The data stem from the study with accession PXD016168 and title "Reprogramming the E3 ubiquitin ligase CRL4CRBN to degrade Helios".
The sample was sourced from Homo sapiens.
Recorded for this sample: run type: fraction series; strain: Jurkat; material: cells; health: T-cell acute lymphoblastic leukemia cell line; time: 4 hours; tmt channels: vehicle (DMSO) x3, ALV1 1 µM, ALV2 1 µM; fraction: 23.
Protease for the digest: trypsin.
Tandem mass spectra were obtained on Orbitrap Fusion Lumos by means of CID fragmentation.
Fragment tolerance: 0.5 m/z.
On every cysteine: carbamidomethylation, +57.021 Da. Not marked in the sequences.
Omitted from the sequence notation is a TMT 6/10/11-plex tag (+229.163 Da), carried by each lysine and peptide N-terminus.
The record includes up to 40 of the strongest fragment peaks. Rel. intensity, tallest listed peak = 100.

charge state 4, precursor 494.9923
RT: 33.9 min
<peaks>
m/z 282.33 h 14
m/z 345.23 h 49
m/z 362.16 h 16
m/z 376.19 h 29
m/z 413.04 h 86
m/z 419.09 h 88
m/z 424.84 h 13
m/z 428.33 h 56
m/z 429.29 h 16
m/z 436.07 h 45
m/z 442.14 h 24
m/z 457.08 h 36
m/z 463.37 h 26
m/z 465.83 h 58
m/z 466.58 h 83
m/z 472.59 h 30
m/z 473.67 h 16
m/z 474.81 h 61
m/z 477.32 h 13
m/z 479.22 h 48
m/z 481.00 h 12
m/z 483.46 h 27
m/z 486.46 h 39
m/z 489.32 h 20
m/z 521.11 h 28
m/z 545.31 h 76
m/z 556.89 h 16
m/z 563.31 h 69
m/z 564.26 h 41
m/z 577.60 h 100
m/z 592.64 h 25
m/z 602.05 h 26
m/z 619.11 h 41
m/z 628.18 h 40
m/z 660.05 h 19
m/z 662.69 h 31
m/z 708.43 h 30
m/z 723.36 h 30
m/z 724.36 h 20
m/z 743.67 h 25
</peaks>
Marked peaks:
mz,ion
345.23,y3
563.31,y5
282.33,y5 2+
723.36,y6
362.16,y6 2+
413.04,y7 2+
521.11,b7 2+
577.60,b8 2+
419.09,b9 3+
743.67,b11 2+
463.37,b2-H2O
628.18,b3 or b9 2+
Candidate sequences:
* NHM[Oxidation]HFGAITCAM[Oxidation]GIR 99%
Calculated mass: 1975.9382 Da
Explained intensity: 37%
Backbone bonds with an ion: 6 of 14
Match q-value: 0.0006
Protein: FACT complex subunit SPT16 (SUPT16H, Q9Y5B9)
Protein's organism: Homo sapiens
Stretches of unproven order: N1-A7, G13-R15